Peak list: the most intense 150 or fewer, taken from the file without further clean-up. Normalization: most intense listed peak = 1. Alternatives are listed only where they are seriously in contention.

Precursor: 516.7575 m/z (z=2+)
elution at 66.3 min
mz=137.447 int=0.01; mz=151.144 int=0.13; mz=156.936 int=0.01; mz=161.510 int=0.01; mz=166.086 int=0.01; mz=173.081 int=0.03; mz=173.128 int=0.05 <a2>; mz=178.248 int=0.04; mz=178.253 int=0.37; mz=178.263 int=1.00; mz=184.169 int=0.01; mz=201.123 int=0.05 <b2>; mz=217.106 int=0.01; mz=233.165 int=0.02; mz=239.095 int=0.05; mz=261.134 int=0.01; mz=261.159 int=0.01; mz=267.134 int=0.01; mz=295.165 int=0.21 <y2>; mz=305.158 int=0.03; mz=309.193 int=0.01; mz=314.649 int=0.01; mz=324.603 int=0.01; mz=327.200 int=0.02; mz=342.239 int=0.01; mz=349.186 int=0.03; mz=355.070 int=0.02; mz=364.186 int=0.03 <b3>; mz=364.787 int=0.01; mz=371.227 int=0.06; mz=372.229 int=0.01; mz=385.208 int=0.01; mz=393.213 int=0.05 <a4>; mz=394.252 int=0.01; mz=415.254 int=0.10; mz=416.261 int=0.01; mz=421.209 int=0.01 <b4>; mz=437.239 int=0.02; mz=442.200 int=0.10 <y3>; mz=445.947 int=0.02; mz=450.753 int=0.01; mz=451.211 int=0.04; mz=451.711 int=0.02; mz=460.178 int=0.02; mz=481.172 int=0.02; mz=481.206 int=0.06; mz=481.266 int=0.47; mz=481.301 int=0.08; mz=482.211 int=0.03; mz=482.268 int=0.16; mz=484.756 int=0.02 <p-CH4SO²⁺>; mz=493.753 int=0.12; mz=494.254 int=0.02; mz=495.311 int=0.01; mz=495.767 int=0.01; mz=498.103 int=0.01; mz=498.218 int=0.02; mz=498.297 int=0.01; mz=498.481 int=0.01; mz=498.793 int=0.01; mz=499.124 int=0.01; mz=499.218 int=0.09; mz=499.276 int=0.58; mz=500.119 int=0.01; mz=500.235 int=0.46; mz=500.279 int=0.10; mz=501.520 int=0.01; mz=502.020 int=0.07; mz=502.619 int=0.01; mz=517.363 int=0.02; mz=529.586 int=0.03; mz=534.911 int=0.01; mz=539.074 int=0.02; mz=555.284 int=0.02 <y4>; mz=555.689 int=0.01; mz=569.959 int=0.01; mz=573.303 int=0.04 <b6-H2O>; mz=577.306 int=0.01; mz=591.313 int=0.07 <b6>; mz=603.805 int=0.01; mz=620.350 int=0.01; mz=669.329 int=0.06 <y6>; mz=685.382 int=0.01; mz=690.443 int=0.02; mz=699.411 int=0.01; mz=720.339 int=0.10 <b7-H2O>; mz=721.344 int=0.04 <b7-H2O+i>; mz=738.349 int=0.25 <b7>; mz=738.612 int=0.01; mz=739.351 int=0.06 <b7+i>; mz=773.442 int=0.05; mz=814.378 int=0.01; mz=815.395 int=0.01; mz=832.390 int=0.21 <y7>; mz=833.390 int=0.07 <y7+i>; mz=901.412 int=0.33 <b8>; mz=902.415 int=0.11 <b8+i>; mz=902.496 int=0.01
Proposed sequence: TVYGGLM[+15.9949]YI
Confidence: 0.99
Calculated mass: 1031.4998 Da; Matched intensity: 28%; Source protein: Kelch-like protein 9 (KLHL9, Q9P2J3); Location: 442-450; Protein's organism: Homo sapiens; Observed mass: 1031.500 Da; Stretches of unproven order: T1-V2

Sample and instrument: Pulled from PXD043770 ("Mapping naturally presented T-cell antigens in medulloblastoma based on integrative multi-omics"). Sample organism: Homo sapiens. Conditions of this sample: material: brain tumor tissue; clinical group: medulloblastoma; extract: HLA class I immunoprecipitation (W6/32). Keep in mind that nobody digested this sample with a protease before measuring it. Fragmentation was carried out by CID, with Orbitrap Fusion Lumos as the instrument.